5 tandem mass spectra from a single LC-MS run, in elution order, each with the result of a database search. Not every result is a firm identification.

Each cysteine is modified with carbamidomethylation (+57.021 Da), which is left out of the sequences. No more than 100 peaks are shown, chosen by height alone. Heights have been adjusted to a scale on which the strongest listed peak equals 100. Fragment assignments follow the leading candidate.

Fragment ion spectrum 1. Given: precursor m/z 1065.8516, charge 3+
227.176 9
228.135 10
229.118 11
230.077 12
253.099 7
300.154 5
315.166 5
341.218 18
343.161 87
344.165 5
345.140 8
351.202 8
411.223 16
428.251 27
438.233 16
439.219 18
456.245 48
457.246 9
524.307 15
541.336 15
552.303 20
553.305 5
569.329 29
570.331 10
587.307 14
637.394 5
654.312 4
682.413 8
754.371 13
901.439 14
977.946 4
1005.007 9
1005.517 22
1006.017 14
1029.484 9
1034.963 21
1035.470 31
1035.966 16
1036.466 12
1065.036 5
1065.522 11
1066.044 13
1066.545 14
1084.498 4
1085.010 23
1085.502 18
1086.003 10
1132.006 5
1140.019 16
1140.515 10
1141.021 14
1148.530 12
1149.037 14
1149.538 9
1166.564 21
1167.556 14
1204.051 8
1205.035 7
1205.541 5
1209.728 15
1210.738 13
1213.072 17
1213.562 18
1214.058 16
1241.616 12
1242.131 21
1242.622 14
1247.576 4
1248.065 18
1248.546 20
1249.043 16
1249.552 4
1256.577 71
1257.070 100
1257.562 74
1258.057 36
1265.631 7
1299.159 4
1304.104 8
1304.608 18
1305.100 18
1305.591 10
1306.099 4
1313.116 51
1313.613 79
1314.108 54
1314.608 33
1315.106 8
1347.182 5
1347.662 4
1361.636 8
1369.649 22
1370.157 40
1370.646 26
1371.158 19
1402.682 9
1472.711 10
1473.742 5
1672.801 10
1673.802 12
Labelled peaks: y3 +FGK at 351.202; y4 +S at 438.233; y7 +STQ at 754.371; y8 +F at 901.439; y10 +HQ at 1166.564; y11 +V at 1265.631; y12 +H at 1402.682; y16^2+ at 977.946; y17^2+ +N at 1034.963; y18^2+ +V at 1084.498; y19^2+ +Q at 1148.530; y21^2+ +SE at 1256.577; y22^2+ +L at 1313.116; y23^2+ +L at 1369.649; b2 +LD at 229.118; b3 +N at 343.161; b4 +L at 456.245; b5 +L at 569.329; b6 +L at 682.413; y19-NH3^2+ at 1140.019; y20-H2O^2+ at 1204.051; y21-NH3^2+ at 1248.065; y22-H2O^2+ at 1304.104; y22-NH3^2+ at 1304.608; b4-NH3 at 439.219; b5-NH3 at 552.303; a3 at 315.166; a4 at 428.251; a5 at 541.336; internal-LL at 227.176; internal-NL at 228.135; internal-DN at 230.077; internal-NLL at 341.218; internal-SEQ at 345.140; b3 13C at 344.165; b4 13C at 457.246; b5-NH3 13C at 553.305; b5 13C at 570.331; y17^2+ 13C at 1035.470; y17^2+ 13C2 at 1035.966; y17^2+ 13C3 at 1036.466; y19-NH3^2+ 13C at 1140.515; y19-NH3^2+ 13C2 at 1141.021; y19^2+ 13C at 1149.037; y19^2+ 13C2 at 1149.538; y21^2+ 13C at 1257.070; y21^2+ 13C2 at 1257.562; y21^2+ 13C3 at 1258.057; y22-NH3^2+ 13C at 1305.100; y22-NH3^2+ 13C2 at 1305.591; y22-NH3^2+ 13C3 at 1306.099; y22^2+ 13C at 1313.613; y22^2+ 13C2 at 1314.108; y22^2+ 13C3 at 1314.608; y23^2+ 13C at 1370.157
Candidates, best first: {"LDNLLLSEQVNTYCQHVHQFSTQSFGK isolated at M+2": "99%"}
Bonds covered: 16 of 26 | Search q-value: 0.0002 | From protein: Eukaryotic translation initiation factor 3 subunit H (v1g168210, A7SA47) | Species: Nematostella vectensis

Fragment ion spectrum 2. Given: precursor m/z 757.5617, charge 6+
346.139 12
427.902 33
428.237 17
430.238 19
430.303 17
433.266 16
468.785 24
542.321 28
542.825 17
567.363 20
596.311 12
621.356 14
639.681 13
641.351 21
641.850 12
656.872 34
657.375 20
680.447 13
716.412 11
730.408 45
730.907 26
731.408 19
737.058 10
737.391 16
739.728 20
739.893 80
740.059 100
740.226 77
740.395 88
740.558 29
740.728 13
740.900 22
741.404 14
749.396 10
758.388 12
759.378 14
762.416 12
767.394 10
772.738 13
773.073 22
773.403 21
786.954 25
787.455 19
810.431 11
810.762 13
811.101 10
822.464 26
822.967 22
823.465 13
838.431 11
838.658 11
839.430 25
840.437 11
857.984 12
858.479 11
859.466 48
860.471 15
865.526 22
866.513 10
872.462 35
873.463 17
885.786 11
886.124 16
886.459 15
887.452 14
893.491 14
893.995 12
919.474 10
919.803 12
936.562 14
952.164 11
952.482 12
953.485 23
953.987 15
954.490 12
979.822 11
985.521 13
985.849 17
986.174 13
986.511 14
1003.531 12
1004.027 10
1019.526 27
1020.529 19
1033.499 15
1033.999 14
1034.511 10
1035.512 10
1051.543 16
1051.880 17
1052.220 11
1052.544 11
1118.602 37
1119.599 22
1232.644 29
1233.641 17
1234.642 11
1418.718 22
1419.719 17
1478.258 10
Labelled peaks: none made
Candidates, best first: unidentified

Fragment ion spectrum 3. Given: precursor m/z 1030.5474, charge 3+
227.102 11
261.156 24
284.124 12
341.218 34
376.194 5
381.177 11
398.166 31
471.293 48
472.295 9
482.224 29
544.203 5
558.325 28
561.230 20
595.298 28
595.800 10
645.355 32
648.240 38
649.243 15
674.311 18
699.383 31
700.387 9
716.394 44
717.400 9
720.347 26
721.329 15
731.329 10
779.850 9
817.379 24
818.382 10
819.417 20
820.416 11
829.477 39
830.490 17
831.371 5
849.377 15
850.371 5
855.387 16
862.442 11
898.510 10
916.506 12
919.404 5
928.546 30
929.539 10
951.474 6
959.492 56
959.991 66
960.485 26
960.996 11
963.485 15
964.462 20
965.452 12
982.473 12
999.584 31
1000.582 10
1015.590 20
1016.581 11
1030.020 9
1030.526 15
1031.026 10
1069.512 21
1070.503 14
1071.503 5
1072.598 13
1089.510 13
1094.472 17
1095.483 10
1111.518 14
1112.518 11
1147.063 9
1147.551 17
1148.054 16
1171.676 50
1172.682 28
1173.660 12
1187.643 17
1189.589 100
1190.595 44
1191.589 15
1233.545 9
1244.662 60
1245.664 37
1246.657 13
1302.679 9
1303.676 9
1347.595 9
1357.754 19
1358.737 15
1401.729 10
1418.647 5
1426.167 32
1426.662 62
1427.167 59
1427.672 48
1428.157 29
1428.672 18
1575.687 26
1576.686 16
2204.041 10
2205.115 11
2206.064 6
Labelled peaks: y2 +NK at 261.156; y4 +PI at 471.293; y5 +S at 558.325; y6 +S at 645.355; y7 +A at 716.394; y8 +L at 829.477; y9 +V at 928.546; y10 +A at 999.584; y12 +GM at 1187.643; y13 +G at 1244.662; y14 +L at 1357.754; y19^2+ at 959.492; b8 at 916.506; b9 +V at 1015.590; b10 +G at 1072.598; b11 +V at 1171.676; b8-H2O at 898.510; internal-PGE at 284.124; internal-PGEN at 398.166; internal-PGENY at 561.230; internal-PGENYL at 674.311; y4 13C at 472.295; y7 13C at 717.400; y19^2+ 13C at 959.991; y19^2+ 13C2 at 960.485; y10 13C at 1000.582; b11 13C at 1172.682; y13 13C at 1245.664; y13 13C2 at 1246.657
Candidates, best first: {"EKGIEIFVVGVPGENYLGGMAVLASSPINK isolated at M+1": "75%", "EKGIEIFVVGVPGEN(+0.98)YLGGMAVLASSPINK": "25%"}
The extra dalton could be deamidation or an isotope peak.
From protein: VWFA domain-containing protein (NEMVEDRAFT_v1g198216, A7RJX9) | Species: Nematostella vectensis

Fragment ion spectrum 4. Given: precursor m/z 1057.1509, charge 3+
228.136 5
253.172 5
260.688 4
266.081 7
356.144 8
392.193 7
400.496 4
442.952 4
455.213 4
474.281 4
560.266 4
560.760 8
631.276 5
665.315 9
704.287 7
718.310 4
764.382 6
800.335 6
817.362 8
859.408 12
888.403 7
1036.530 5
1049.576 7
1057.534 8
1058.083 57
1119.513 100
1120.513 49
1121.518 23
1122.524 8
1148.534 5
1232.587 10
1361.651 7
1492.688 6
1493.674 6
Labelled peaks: y3 +MNK at 392.193; y5 +CL at 665.315; y6 +V at 764.382; y9 +PEE at 1119.513; y9^2+ at 560.266; y10 +I at 1232.587; y11 +E at 1361.651; y12 +M at 1492.688; b6 at 704.287; b7 +L at 817.362; b8 +A at 888.403; y14-NH3^2+ at 859.408; b7-NH3 at 800.335; internal-QV at 228.136; internal-PEE at 356.144; internal-PEEV at 455.213; y9 13C at 1120.513; y9 13C2 at 1121.518; y9 13C3 at 1122.524
Candidates, best first: {"ACMNQVLAMQTGQELMEIPEEVCLMNK isolated at M+2": "85%"}
Bonds covered: 10 of 26 | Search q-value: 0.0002 | From protein: Class II aldolase/adducin N-terminal domain-containing protein (NEMVEDRAFT_v1g97774, A7RYC2) | Species: Nematostella vectensis

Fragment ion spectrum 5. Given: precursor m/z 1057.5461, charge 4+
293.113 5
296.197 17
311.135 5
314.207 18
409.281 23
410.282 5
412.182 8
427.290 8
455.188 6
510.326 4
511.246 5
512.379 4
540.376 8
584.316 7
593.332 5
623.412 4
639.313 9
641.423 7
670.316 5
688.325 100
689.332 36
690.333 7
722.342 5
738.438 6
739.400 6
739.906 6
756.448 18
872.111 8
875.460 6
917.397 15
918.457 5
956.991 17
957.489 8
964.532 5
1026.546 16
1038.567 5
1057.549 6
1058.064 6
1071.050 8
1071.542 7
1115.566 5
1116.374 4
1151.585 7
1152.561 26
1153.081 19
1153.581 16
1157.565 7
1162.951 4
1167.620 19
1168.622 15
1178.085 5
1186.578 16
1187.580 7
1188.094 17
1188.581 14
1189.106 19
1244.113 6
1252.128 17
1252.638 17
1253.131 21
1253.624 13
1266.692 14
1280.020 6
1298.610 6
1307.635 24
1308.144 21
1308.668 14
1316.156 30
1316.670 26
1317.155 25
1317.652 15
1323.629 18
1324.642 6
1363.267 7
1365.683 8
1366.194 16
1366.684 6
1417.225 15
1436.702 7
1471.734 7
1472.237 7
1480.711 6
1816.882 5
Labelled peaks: y8 at 688.325; y10 +ND at 917.397; y13 +GLV at 1186.578; y14 +H at 1323.629; y15 +L at 1436.702; y18^2+ +LSL at 875.460; y19^2+ +Y at 956.991; y21^2+ +EV at 1071.050; y23^2+ +AY at 1188.094; y24^2+ +Q at 1252.128; y25^2+ +Q at 1316.156; y26^2+ +V at 1365.683; b3 +LLS at 314.207; b4 +L at 427.290; b5 +L at 540.376; b6 +T at 641.423; b7 +D at 756.448; b11 at 1167.620; b12 +V at 1266.692; y8-H2O at 670.316; y25-NH3^2+ at 1307.635; y28-NH3^2+ at 1471.734; b3-H2O at 296.197; b4-H2O at 409.281; b6-H2O at 623.412; b7-H2O at 738.438; a5 at 512.379; internal-YE at 293.113; internal-PANE at 412.182; internal-PGGAGD at 455.188; internal-PANEVQ at 639.313; b4-H2O 13C at 410.282; y8 13C at 689.332; y8 13C2 at 690.333; y19^2+ 13C at 957.489; y21^2+ 13C at 1071.542; b11 13C at 1168.622; y13 13C at 1187.580; y13 13C2 at 1188.581; y24^2+ 13C at 1252.638; y24^2+ 13C2 at 1253.131; y24^2+ 13C3 at 1253.624; y25-NH3^2+ 13C at 1308.144; y14 13C at 1324.642; y26^2+ 13C at 1366.194; y26^2+ 13C2 at 1366.684; y28-NH3^2+ 13C at 1472.237
Candidates, best first: {"LLSLLTDPANEVQTVQQAYEVYLSLLHGLVNDPGGAGDSK isolated at M+2": "90%", "LLSLLTDPANEVQ(+0.98)TVQQAYEVYLSLLHGLVNDPGGAGDSK isolated at M+1": "5%"}
The extra dalton could be deamidation or an isotope peak.
Bonds covered: 19 of 39 | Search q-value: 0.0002 | From protein: BRO1 domain-containing protein (NEMVEDRAFT_v1g183877, A7RZU6) | Species: Nematostella vectensis

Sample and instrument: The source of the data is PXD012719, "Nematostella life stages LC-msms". Sampled organism(s): Nematostella vectensis. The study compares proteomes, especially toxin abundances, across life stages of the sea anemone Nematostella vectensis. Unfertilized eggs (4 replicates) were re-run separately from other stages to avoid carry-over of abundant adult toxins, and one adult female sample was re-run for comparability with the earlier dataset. Enzyme used for proteolysis: trypsin. Recorded with HCD fragmentation (instrument: Q Exactive).